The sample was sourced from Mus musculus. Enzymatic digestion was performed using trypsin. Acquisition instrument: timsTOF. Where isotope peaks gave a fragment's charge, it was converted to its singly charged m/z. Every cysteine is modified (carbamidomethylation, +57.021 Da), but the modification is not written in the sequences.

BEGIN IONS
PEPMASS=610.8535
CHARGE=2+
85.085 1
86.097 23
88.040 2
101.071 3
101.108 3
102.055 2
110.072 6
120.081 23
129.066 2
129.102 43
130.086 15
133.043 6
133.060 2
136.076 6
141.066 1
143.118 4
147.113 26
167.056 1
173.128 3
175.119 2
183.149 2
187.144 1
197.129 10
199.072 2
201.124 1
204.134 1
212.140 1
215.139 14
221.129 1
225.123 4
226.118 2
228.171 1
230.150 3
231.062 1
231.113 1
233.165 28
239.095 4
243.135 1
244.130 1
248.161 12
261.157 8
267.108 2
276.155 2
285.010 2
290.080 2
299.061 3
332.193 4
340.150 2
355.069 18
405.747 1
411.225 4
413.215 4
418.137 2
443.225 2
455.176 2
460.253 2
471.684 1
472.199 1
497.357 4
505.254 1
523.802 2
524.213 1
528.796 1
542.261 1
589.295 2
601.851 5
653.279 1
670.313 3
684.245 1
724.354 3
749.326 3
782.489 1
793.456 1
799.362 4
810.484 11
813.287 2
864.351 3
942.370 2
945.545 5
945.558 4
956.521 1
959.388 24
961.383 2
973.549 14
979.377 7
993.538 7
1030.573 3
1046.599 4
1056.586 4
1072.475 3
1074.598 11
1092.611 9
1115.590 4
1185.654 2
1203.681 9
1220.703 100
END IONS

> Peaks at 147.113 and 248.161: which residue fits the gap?
Delta = 101.048; match: threonine (T) (residue mass 101.048).

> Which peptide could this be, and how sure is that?
KVLRPSEYTK
Estimated probability: 99%

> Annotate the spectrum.
m/z 1220.703: p
m/z 129.102: y1-H2O
m/z 147.113: y1
m/z 86.097: Imm-L/I
m/z 130.086: y1-NH3
m/z 973.549: b8
m/z 248.161: y2
m/z 810.484: b7
m/z 1074.598: b9
m/z 1092.611: y9
m/z 993.538: y8
m/z 136.076: Imm-Y
m/z 601.851: p-H2O(2+)
m/z 411.225: y3
m/z 1046.599: a9
m/z 1056.586: b9-H2O
m/z 497.357: b4
m/z 945.558: a8
m/z 230.150: y2-H2O
m/z 101.108: a1
m/z 724.354: y6
m/z 102.055: Imm-E
m/z 528.796: b9-H2O(2+)
m/z 956.521: b8-NH3
m/z 793.456: b7-NH3
m/z 782.489: a7
m/z 228.171: b2
m/z 405.747: b7(2+)

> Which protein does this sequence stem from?
Synaptotagmin-like protein 4 (Sytl4, Q9R0Q1), residues 265 to 274.

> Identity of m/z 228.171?
Peak m/z 228.171 -> b2: the first 2 residues (KV), charge 1+.

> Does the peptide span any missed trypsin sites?
The missed-cleavage count is 1, with no cut after K1.

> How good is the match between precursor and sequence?
By calculation the m/z is 610.8535, which means an error of 0.0 ppm.